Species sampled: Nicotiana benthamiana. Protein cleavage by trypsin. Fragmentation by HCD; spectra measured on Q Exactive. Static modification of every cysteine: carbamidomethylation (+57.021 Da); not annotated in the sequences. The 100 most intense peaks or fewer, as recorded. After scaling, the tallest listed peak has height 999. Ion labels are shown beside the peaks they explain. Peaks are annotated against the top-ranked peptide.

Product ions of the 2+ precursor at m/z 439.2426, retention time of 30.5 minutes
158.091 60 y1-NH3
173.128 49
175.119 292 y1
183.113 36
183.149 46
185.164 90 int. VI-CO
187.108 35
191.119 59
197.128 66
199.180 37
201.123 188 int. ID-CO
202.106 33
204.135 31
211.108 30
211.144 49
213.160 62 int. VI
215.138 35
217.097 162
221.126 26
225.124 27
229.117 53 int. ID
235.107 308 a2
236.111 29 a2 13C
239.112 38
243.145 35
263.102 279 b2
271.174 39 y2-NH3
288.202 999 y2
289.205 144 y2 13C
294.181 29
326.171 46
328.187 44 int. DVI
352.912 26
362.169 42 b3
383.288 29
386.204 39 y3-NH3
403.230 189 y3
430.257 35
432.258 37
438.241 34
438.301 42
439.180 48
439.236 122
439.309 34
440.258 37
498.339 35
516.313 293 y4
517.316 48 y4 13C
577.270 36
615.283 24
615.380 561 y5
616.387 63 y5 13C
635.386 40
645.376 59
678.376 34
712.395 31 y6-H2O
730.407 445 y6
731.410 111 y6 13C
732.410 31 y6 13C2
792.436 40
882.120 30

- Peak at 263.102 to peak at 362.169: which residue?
  Gap 99.067: valine (V), residue mass 99.068.

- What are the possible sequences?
  FDVIDLR
Est. probability: 0.99

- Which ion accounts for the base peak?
  m/z 288.202 is identified as y2, representing the last 2 residues (LR), charge 1+.

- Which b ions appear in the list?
  b2 and b3.

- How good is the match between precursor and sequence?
  We calculate m/z 439.2425, so the error is +0.1 ppm.

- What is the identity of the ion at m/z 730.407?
  Peak m/z 730.407 -> y6: the last 6 residues (DVIDLR), charge 1+.